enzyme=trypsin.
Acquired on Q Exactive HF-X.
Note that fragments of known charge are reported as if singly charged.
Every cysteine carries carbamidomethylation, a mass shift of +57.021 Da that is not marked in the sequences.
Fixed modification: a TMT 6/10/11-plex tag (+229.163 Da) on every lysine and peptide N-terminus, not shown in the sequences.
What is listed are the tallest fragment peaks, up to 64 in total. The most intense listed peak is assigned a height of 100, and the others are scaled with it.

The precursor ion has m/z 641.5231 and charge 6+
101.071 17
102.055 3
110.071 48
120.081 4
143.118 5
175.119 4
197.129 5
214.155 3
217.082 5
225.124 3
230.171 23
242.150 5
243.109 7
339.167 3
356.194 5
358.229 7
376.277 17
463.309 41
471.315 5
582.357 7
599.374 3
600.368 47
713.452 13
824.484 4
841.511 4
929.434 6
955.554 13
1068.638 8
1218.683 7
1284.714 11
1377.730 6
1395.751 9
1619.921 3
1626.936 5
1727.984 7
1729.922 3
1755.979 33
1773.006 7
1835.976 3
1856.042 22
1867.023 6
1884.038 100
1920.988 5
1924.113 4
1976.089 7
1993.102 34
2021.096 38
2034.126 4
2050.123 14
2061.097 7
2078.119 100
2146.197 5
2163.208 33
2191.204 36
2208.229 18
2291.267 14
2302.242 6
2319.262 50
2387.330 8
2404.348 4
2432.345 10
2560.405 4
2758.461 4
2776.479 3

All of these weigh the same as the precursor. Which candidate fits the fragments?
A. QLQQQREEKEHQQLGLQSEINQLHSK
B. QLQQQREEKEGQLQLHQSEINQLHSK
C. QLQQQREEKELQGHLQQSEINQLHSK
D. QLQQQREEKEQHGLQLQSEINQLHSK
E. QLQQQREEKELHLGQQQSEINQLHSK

The peptide is QLQQQREEKEQHGLQLQSEINQLHSK (D). Matched b and y fragment ions: 18 for A, 16 for B, 18 for C, 21 for D and 17 for E.

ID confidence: 99%
Peak identities:
  101.071 imm Q
  102.055 imm E
  110.071 imm H
  214.155 int. LQ-CO
  217.082 int. SE
  230.171 intact tag
  242.150 int. LQ
  243.109 int. NQ
  356.194 int. INQ
  358.229 b1
  376.277 y1
  463.309 y2
  471.315 b2
  582.357 y3-H2O
  599.374 b3
  600.368 y3
  713.452 y4
  824.484 y5-NH3
  841.511 y5
  955.554 y6
  1068.638 y7
  1284.714 y9
  1395.751 y10-NH3
  1626.936 b9
  1727.984 a10
  1755.979 b10
  1856.042 a11
  1867.023 b11-NH3
  1884.038 b11
  1993.102 a12
  2021.096 b12
  2050.123 a13
  2061.097 b13-NH3
  2078.119 b13
  2163.208 a14
  2191.204 b14
  2291.267 a15
  2302.242 b15-NH3
  2319.262 b15
  2404.348 a16
  2432.345 b16
  2560.405 b17
  2758.461 b19-H2O
  2776.479 b19